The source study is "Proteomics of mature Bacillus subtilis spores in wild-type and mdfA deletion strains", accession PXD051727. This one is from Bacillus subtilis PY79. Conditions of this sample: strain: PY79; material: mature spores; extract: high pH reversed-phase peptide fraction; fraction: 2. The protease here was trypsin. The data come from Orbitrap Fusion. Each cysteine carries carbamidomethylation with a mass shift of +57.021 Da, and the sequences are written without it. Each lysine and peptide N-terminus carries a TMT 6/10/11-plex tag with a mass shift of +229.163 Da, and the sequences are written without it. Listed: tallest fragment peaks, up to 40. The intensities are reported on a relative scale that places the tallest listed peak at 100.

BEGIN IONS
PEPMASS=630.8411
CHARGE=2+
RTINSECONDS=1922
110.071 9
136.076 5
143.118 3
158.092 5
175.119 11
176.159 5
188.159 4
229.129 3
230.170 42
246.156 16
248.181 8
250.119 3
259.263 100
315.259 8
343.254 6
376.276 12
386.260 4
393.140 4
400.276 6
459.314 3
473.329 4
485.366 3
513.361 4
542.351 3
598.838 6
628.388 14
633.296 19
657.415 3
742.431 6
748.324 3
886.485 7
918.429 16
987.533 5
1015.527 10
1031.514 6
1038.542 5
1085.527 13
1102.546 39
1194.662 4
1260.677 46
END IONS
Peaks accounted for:
mz,ion
175.12,y1
246.16,y2
633.30,y6
748.32,y7
918.43,y9
343.25,b1
400.28,b2
513.36,b3
628.39,b4
742.43,b5
886.49,b7
1015.53,b8
158.09,y1-NH3
229.13,y2-NH3
315.26,a1
485.37,a3
987.53,a8
1260.68,p
230.17,whole tag
Possible identities:
#1 IGIDNSGEAR - secure
Modified residues: only the fixed ones
Molecular formula: C49[13C]4H90N15[15N]O19
Theoretical neutral mass: 1259.6673 Da
Precursor mass error: +0.3 ppm
Matched intensity: 48%
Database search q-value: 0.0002
Measured neutral mass: 1259.668 Da